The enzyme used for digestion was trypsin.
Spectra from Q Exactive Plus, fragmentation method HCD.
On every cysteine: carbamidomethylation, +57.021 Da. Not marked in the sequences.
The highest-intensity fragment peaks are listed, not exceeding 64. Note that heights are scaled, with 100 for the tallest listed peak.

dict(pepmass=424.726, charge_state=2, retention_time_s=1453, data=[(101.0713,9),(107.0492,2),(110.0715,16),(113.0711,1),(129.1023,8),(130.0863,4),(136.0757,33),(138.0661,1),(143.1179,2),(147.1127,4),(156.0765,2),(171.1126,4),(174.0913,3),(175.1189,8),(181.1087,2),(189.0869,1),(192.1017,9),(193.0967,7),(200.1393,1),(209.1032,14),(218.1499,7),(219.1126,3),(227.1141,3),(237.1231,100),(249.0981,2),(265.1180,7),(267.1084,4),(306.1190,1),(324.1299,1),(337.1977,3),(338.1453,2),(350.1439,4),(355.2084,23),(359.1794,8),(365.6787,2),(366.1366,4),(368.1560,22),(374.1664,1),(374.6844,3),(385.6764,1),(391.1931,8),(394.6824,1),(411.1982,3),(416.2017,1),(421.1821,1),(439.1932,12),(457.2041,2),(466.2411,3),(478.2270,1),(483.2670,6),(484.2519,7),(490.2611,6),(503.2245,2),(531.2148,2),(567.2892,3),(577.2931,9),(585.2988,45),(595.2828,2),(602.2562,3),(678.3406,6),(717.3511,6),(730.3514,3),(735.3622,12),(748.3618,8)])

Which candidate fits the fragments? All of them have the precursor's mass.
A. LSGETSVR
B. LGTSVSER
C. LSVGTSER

B (LGTSVSER). The b and y ion matches total 2 for A, 7 for B and 3 for C.

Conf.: 0.99
Peak annotations: a2 143.1179 | b2 171.1126 | y1 175.1189 | y4-NH3++ 237.1231 | y7-H2O++ 359.1794 | y3-NH3 374.1664 | y3 391.1931 | y4 490.2611 | y5 577.2931 | y6 678.3406 | y7-H2O 717.3511 | y7 735.3622